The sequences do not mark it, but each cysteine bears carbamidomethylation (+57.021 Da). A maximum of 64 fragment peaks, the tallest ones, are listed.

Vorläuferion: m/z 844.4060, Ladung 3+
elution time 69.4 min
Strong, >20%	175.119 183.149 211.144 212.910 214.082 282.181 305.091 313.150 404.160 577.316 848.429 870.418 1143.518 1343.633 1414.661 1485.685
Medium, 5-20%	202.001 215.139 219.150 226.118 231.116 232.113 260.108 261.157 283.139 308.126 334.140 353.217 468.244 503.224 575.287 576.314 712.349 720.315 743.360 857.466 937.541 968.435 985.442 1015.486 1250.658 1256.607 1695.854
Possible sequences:
* SGCVVFGEPIAASLGTDGTHQWNK - 0.99
Elemental formula: C110H167N31O36S
Calculated monoisotopic mass: 2530.1911 Da
Species: Dreissena polymorpha
Order not shown by the fragments: S1-C3, F6-E8, P9-I10, G15-T16, G18-T19, Q21-W22, N23-K24
Explained peaks:
183.149	int(PI-28)
211.144	int(PI)
232.113	int(CV-28)
260.108	int(CV)
261.157	y2
282.181	int(PIA)
305.091	b3
334.140	int(FGE)
353.217	int(PIAA)
404.160	b4
503.224	b5
575.287	y4
712.349	y5
743.360	y14^2
848.429	y16^2
870.418	y7
968.435	y8-17
985.442	y8
1143.518	y10
1256.607	y11
1343.633	y12
1414.661	y13
1485.685	y14
1695.854	y16

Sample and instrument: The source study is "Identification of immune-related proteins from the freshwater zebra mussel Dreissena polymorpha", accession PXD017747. The sample derives from Dreissena polymorpha. Proteins were proteolysed with trypsin. Acquired on Q Exactive HF.